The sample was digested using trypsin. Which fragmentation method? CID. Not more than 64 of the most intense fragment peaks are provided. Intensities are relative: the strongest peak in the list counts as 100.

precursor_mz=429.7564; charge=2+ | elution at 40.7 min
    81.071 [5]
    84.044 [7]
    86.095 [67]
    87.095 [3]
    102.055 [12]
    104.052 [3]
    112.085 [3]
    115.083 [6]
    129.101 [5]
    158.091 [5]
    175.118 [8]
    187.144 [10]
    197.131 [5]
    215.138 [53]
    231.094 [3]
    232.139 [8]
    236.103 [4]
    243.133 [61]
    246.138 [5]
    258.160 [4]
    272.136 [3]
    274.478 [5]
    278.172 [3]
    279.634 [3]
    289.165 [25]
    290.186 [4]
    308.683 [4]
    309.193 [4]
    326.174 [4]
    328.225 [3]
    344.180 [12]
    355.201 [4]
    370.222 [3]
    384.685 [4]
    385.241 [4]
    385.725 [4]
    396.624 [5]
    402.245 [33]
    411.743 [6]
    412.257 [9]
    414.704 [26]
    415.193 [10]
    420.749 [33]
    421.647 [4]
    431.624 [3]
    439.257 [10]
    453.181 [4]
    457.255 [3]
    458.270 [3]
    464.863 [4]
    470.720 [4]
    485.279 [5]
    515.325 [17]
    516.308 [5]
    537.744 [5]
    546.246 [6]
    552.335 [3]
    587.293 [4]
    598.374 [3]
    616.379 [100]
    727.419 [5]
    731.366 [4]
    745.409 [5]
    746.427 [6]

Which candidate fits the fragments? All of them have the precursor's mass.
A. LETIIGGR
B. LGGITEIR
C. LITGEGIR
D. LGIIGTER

A, that is, LETIIGGR. b and y ions matched to peaks: 9 for A, 2 for B, 4 for C and 2 for D.

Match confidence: 99%
Assignments: Imm-E-H2O (84.044); Imm-L/I (86.095); Imm-E (102.055); Imm-R-NH3 (112.085); y1-NH3 (158.091); y1 (175.118); a2 (215.138); internal ET (231.094); y2 (232.139); b2 (243.133); y3-NH3 (272.136); y3 (289.165); b3-H2O (326.174); b3 (344.180); internal TIIG (385.241); y4 (402.245); precursor-H2O 2+ (420.749); b4-H2O (439.257); y5 (515.325); b5-H2O (552.335); y6-H2O (598.374); y6 (616.379); y7-H2O (727.419); y7 (745.409)